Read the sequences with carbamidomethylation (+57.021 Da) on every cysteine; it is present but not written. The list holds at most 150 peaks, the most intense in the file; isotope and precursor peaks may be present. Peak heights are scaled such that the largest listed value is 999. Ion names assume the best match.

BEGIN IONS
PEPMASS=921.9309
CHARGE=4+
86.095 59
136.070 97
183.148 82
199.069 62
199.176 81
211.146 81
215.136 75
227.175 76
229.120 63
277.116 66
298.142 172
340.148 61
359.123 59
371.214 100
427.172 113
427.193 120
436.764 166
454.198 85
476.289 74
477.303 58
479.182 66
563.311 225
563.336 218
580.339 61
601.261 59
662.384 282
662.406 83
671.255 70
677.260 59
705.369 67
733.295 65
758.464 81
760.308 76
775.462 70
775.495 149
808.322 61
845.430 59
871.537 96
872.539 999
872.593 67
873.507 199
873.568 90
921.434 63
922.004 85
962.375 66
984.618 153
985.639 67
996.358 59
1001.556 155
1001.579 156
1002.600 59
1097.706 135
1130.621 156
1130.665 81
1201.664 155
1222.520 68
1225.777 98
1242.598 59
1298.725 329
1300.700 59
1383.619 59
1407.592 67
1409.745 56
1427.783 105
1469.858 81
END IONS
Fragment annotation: [(476.289, "y4"), (563.311, "y5"), (662.384, "y6"), (775.462, "y7"), (872.539, "y8"), (436.764, "y8++"), (1001.556, "y9"), (1130.621, "y10"), (1201.664, "y11"), (227.175, "b2"), (1222.520, "b11"), (1407.592, "b14"), (1409.745, "y13-H2O"), (705.369, "y13-H2O++"), (298.142, "int(EPA)"), (359.123, "int(DNE)"), (479.182, "int(SDFE)"), (86.095, "Imm-L/I")]
Interpretation: LISDFEDTDGEGGAYTDNELDEPAEEPLVSSITR
Confidence: 90%
Modifications: none; Molecular formula: C156H238N38O65; Share of listed intensity explained: 41%; Bond coverage: 11 of 33; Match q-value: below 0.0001; Neutral mass: 3683.694 Da; Order not fixed by the main ion series: S3-E11, G12-A14, Y15-P23, S31-R34

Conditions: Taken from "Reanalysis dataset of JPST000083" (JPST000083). This one is from Homo sapiens. Sample conditions: strain: 414C2 induced pluripotent stem cell line; material: cells. The proteins were cleaved with trypsin. MS instrument: TripleTOF 5600.